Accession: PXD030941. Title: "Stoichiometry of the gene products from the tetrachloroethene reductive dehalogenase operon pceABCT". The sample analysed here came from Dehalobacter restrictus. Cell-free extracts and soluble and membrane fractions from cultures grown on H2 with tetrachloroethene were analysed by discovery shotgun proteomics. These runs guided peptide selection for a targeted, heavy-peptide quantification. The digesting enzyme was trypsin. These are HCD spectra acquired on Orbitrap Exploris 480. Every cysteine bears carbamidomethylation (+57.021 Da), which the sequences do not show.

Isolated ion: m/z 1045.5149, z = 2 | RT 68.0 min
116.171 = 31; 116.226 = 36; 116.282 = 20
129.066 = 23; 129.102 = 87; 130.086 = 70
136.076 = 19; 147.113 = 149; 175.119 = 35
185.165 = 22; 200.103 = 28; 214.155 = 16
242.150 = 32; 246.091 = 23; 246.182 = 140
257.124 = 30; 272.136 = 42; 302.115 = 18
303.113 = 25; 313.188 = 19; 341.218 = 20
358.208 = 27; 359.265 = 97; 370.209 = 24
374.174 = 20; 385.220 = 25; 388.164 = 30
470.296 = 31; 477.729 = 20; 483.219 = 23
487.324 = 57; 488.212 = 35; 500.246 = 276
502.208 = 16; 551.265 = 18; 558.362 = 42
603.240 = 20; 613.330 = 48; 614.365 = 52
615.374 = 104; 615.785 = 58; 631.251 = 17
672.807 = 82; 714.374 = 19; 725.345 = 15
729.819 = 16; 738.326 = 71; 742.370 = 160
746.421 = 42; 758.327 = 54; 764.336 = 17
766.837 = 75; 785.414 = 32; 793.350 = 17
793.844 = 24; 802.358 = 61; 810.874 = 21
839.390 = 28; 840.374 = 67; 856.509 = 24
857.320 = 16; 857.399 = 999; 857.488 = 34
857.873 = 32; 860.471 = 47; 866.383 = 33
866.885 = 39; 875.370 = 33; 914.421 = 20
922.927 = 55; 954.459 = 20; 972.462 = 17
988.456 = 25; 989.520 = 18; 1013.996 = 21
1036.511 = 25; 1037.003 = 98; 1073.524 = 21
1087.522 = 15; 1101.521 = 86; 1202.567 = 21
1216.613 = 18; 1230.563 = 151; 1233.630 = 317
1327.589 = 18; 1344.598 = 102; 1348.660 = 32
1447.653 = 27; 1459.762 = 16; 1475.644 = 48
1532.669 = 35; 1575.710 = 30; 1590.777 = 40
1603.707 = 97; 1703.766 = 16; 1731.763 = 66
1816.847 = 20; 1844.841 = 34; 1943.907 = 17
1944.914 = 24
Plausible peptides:
#1 RDIDLEDPFENMGAQLVK (99%)
Chemical formula: C90H144N24O31S; Error: +0.1 ppm; Intensity explained: 87%; Backbone bonds with an ion: 16 of 17; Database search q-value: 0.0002; Protein: Chaperonin GroEL (groL, A0A857DKG4); Organism: Dehalobacter restrictus; Order taken from the database: R1-D2
Peaks accounted for:
129.066 GA internal
129.102 y1-H2O
130.086 y1-NH3
147.113 y1
200.103 AQ internal
214.155 QL-CO internal
242.150 QL internal
246.091 NM internal
246.182 y2
257.124 GAQ internal
272.136 b2
303.113 NMG internal
313.188 AQL internal
341.218 QLV internal
359.265 y3
370.209 GAQL internal
374.174 PFE internal
385.220 b3
388.164 MGAQ internal
470.296 y4-NH3
483.219 b4-NH3
487.324 y4
488.212 PFEN internal
500.246 b4
551.265 b9++
558.362 y5
613.330 b5
615.785 b10++
672.807 b11++
714.374 a6
725.345 b6-NH3
729.819 b12-NH3++
738.326 b12++
742.370 b6
746.421 y7
758.327 b13-NH3++
766.837 b13++
793.350 b14-H2O++
793.844 b14-NH3++
802.358 b14++
839.390 b7-H2O
840.374 b7-NH3
857.399 b7
857.873 b15-NH3++
860.471 y8
866.383 b15++
866.885 b15++ isotope
914.421 b16-NH3++
922.927 b16++
954.459 b8
972.462 b17++
1036.511 prec-H2O++
1037.003 prec-NH3++
1073.524 a9
1101.521 b9
1202.567 a10
1216.613 y11-NH3
1230.563 b10
1233.630 y11
1327.589 b11-NH3
1344.598 b11
1348.660 y12
1447.653 a12
1475.644 b12
1532.669 b13
1575.710 a14
1590.777 y14
1603.707 b14
1703.766 a15
1731.763 b15
1816.847 a16
1844.841 b16
1943.907 b17
1944.914 b17 isotope